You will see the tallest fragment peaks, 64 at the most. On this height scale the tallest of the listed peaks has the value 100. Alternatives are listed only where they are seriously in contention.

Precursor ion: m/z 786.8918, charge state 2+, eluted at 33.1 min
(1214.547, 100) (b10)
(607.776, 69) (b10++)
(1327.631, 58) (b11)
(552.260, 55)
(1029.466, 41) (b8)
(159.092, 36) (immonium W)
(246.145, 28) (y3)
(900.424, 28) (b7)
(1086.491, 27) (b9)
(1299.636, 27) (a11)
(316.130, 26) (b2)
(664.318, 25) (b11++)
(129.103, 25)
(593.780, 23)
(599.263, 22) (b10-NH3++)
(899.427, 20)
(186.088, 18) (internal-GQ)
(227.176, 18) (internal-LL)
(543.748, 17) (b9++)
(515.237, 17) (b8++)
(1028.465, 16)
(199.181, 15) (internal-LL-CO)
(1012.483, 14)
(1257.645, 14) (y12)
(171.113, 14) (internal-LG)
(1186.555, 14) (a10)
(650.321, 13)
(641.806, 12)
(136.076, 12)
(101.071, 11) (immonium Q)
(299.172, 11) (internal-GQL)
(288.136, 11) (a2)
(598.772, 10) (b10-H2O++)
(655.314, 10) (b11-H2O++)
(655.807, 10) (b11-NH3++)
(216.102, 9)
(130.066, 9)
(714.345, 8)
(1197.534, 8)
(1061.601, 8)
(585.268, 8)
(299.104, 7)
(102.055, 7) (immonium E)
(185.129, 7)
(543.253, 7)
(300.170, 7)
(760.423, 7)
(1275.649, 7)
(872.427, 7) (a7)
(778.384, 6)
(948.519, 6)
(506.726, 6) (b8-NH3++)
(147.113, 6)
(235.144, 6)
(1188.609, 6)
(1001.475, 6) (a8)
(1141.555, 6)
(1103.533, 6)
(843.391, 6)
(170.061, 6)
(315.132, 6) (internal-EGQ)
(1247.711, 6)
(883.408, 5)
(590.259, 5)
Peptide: WEAERDLEGQLLGG
Estimated probability: 85%
Mass error: +7.0 ppm
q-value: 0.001
Source protein: 5-formaminoimidazole-4-carboxamide-1-(beta)-D-ribofuranosyl 5'-monophosphate synthetase (purP, Q6LXH8)
Residues: 121-134

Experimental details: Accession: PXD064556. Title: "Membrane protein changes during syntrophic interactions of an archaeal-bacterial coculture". The study's record names Nitratidesulfovibrio vulgaris str. Hildenborough and Methanococcus maripaludis S2. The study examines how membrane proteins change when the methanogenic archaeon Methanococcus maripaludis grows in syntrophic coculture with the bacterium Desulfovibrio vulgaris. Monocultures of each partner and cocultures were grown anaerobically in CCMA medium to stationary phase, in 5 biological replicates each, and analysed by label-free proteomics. Peptides were generated by digestion with trypsin. Precursors were fragmented using HCD; instrument: Orbitrap Exploris 480.